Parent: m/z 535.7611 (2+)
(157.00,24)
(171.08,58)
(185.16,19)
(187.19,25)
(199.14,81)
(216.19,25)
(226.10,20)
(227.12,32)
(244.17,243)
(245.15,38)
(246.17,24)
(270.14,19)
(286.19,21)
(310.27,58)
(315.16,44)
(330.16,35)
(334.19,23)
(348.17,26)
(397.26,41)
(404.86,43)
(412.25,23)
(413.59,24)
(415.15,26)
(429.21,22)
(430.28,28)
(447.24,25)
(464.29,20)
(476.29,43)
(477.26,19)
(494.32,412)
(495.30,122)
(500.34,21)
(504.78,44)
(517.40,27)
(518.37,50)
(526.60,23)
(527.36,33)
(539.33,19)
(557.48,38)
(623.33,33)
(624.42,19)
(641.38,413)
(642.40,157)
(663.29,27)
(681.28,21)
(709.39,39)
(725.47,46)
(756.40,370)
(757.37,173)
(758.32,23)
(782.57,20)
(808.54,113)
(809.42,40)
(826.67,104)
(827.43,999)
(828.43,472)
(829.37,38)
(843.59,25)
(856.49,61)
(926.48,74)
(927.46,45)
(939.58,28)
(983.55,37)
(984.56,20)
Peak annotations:
| m/z | ion |
|---|---|
| 310.27 | y2 |
| 397.26 | y3 |
| 494.32 | y4 |
| 641.38 | y5 |
| 756.40 | y6 |
| 827.43 | y7 |
| 926.48 | y8 |
| 983.55 | y9 |
| 244.17 | b3 |
| 315.16 | b4 |
| 430.28 | b5 |
| 476.29 | y4-H2O |
| 623.33 | y5-H2O |
| 412.25 | b5-H2O |
| 216.19 | a3 |
| 495.30 | y4 13C |
| 642.40 | y5 13C |
| 757.37 | y6 13C |
| 828.43 | y7 13C |
| 927.46 | y8 13C |
| 984.56 | y9 13C |
Best candidate: SGVADFPSYK, probability 99%
Modifications: none; Elemental formula: C49H71N11O16; Calculated monoisotopic mass: 1069.5080 Da; Error: -0.4 ppm; Intensity explained: 72%; Bond coverage: 8 of 9; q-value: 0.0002; Observed mass: 1069.508 Da

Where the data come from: Experimental condition: organism: enrichment culture (Acetobacterium wieringae and Comamonas sp.); material: cells; medium: H2/bicarbonate minimal medium; treatment: isoprene; time: 10 days. Enzyme: trypsin. Spectra from Orbitrap Fusion Lumos, fragmentation method HCD. Low-resolution MS/MS; allow 0.5 m/z on fragment masses.